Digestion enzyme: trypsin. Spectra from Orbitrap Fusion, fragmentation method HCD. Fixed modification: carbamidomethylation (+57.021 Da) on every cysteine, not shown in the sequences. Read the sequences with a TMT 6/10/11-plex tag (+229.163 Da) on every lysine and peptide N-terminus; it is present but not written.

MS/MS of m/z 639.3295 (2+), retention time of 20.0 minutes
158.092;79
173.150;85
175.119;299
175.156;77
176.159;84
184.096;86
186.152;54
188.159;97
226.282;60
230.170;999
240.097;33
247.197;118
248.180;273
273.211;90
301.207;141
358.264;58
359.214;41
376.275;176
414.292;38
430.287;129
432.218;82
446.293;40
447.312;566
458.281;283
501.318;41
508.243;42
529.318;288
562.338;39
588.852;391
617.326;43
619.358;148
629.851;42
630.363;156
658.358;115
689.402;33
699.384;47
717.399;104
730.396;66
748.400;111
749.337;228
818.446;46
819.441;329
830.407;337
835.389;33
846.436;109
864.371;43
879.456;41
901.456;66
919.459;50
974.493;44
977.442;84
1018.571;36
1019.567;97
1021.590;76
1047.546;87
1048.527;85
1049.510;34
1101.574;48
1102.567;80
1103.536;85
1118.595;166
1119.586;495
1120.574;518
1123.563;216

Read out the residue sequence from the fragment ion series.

The neutral mass of the precursor (m/z 639.3295, 2+) is 1276.644 Da.

y series, read from the C-terminus, beginning at water plus a proton (19.018):
y1 175.119: +156.101 = R
y3 432.218: +257.099 = a gap that may be A + W, or C(+57.02) + P, or E + Q (this step gives no order)
y? 749.337: +317.119 = a gap that may be M + W (this step gives no order)
y? 864.371: +115.034 = D
y? 977.442: +113.071 = L/I
Difference between MH+ and the last y ion: 300.21 = A with the terminal +229.16

In the b series, reading runs from the N-terminus and begins at a proton (1.007):
b1 301.207: +300.200 = A with the terminal +229.16
b2 414.292: +113.085 = L/I
b3 529.318: +115.026 = D
b4 630.363: +101.045 = T
b5 717.399: +87.036 = S
b6 846.436: +129.037 = E
b7 974.493: +128.057 = Q
b8 1103.536: +129.043 = E
Last b ion to MH+ minus water: 156.11 = R

Match: ALDTSEQER, calculated mass 1276.646 Da. The mass differences alone cannot distinguish L from I.

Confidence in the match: very high
Fragment annotation: 230.170 (intact tag) | 175.119 (y(1)) | 529.318 (b(3)) | 749.337 (y(6)) | 630.363 (b(4)) | 301.207 (b(1)) | 846.436 (b(6)) | 717.399 (b(5)) | 273.211 (a(1)) | 1103.536 (b(8)) | 977.442 (y(8)) | 432.218 (y(3)) | 158.092 (y(1)-17) | 699.384 (b(5)-18) | 818.446 (a(6)) | 974.493 (b(7)) | 864.371 (y(7)) | 501.318 (a(3)) | 414.292 (b(2)) | 689.402 (a(5))